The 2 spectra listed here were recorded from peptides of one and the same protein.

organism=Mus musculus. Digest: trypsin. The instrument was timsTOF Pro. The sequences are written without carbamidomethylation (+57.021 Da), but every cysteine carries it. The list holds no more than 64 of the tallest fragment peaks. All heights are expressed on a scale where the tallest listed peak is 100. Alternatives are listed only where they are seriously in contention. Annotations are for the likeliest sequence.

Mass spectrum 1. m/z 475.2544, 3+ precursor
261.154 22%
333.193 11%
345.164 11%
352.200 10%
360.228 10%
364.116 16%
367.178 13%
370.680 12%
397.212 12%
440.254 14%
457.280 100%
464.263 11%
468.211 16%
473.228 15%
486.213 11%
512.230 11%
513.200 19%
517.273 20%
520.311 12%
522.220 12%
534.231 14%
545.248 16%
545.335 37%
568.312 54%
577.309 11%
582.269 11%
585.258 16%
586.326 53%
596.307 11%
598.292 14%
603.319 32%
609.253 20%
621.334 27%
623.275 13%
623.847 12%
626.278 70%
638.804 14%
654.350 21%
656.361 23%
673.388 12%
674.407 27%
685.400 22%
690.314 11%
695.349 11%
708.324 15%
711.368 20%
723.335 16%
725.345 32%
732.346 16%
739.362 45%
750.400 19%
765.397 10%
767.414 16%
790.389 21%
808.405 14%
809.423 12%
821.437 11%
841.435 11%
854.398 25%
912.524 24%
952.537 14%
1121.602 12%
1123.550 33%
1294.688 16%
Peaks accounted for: 360.228 = y_3 | 457.280 = y_4 | 586.326 = y_5 | 685.400 = y_6 | 912.524 = y_8 | 512.230 = b_4 | 626.278 = b_5 | 739.362 = b_6 | 440.254 = y_4-17 | 568.312 = y_5-18 | 609.253 = b_5-17 | 711.368 = a_6 | 464.263 = int. HNLV
Match: LNM[Oxidation]HNLVEPVNK
ID confidence: confident

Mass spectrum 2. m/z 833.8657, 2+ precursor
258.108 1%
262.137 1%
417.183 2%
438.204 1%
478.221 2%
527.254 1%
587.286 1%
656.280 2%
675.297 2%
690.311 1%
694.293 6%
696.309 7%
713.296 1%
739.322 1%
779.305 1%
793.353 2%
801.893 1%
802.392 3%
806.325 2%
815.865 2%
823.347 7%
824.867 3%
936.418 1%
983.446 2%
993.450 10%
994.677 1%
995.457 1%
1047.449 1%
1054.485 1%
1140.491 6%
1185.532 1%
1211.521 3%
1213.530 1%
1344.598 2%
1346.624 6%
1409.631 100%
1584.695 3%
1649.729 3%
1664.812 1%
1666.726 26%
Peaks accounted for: 262.137 = y_2 | 478.221 = y_4 | 694.293 = y_6 | 823.347 = y_7 | 936.418 = y_8 | 993.450 = y_9 | 1140.491 = y_10 | 1211.521 = y_11 | 1409.631 = y_13 | 258.108 = b_2 | 527.254 = b_5 | 806.325 = y_7-17 | 696.309 = y_13-18(2+) | 438.204 = b_4-18 | 656.280 = b_6-18 | 713.296 = b_7-18 | 824.867 = p-18(2+) | 1666.726 = p | 417.183 = int. PTAM[Oxidation]
Match: EQPTAM[Oxidation]GLESEDTDK
ID confidence: confident

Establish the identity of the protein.
mRNA-decapping enzyme 1A (Dcp1a, Q91YD3).

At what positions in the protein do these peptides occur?
LNMHNLVEPVNK (93-104), EQPTAMGLESEDTDK (250-264).

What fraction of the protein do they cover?
27/602 residues (4%).